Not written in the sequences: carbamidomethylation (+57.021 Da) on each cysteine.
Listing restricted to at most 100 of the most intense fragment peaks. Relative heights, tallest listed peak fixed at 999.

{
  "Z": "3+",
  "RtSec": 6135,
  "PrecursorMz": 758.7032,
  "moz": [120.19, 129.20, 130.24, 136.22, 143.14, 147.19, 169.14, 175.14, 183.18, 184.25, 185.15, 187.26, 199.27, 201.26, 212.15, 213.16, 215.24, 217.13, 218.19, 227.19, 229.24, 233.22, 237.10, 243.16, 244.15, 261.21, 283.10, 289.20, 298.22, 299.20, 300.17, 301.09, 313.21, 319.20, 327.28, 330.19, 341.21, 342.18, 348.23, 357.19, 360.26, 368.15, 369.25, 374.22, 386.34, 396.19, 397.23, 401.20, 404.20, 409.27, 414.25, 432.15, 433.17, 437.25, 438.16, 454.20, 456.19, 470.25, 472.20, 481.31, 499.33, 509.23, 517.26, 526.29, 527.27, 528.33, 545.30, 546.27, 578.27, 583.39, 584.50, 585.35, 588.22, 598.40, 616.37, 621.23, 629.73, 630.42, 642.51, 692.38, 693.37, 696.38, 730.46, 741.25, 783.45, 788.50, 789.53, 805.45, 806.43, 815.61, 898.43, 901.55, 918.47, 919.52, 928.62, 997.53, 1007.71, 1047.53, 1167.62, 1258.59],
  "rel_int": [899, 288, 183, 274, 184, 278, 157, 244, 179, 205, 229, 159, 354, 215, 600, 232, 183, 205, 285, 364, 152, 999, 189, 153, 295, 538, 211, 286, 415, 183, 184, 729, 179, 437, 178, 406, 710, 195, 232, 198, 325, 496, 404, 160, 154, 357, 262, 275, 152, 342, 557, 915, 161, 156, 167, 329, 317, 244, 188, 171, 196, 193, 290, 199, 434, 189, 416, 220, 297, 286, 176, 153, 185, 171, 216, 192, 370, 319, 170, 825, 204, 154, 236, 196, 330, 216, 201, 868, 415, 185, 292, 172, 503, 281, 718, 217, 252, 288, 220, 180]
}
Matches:
  [+42.0106]-EM[+15.9949]LIADGIDPNELLNSMAAAK: 85%
Modifications: acetylation on the N-terminus and oxidation on M2
Elemental formula: C96H160N24O35S2
Monoisotopic mass: 2273.0919 Da
Precursor mass error: -1.8 ppm
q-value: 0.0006
Measured neutral mass: 2273.088 Da
Order not fixed by the main ion series: E1-M2, D6-D9, P10-N11, S16-M17
Peak assignments: 147.19 y1, 218.19 y2, 289.20 y3, 360.26 y4, 578.27 y6, 692.38 y7, 805.45 y8, 918.47 y9, 1047.53 y10, 1258.59 y12, 629.73 y12^2, 319.20 b2, 432.15 b3, 545.30 b4, 616.37 b5, 301.09 b2-18, 414.25 b3-18, 527.27 b4-18, 404.20 a3, 517.26 a4, 788.50 b7 or y8-17, 901.55 b8 or y9-17, 433.17 b3 13C, 528.33 b4-18 13C, 693.37 y7 13C, 806.43 y8 13C, 919.52 y9 13C

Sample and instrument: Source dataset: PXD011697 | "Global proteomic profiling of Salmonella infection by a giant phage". Recorded for this sample: organism: Salmonella enterica serovar Typhimurium; material: cells; medium: M9CA medium with glucose. Enzyme: trypsin. The instrument used was Orbitrap Fusion Lumos. The fragment scans are low resolution (about ±0.5 m/z).